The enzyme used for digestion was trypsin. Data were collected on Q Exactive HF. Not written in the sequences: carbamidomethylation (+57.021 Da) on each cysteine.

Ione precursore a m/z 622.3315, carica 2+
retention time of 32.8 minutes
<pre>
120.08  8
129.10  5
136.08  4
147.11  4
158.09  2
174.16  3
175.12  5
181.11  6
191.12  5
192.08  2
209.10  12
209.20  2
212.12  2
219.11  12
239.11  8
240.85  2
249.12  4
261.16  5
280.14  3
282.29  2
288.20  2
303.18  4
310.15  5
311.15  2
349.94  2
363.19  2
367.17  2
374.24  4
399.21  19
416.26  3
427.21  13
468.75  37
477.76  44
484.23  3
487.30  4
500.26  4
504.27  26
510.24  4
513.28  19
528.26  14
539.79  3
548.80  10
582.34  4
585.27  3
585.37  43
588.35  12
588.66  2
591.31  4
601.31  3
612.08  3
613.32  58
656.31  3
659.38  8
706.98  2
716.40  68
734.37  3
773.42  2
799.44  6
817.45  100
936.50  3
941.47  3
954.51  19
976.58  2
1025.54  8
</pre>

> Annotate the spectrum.
175.12  y1 +R
303.18  y3 +AG
416.26  y4 +I
487.30  y5 +A
588.35  y6 +T
659.38  y7 +A
716.40  y8 +G
817.45  y9 +T
954.51  y10 +H
477.76  y10^2
513.28  y11^2 +A
548.80  y12^2 +A
219.11  b2 +FA
427.21  b4 +AH
528.26  b5 +T
585.27  b6 +G
656.31  b7 +A
941.47  b10 +TAI
158.09  y1-17
799.44  y9-18
936.50  y10-18
468.75  y10-18^2
504.27  y11-18^2
539.79  y12-18^2
510.24  b5-18
191.12  a2
399.21  a4
500.26  a5
613.32  precursor-18^2
181.11  AH-28 internal
209.10  AH internal
239.11  HT internal
280.14  AAH internal
310.15  AHT internal
367.17  AHTG internal
120.08  Imm-F

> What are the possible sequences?
1) FAAHTGATAIAGR (secure, 99%)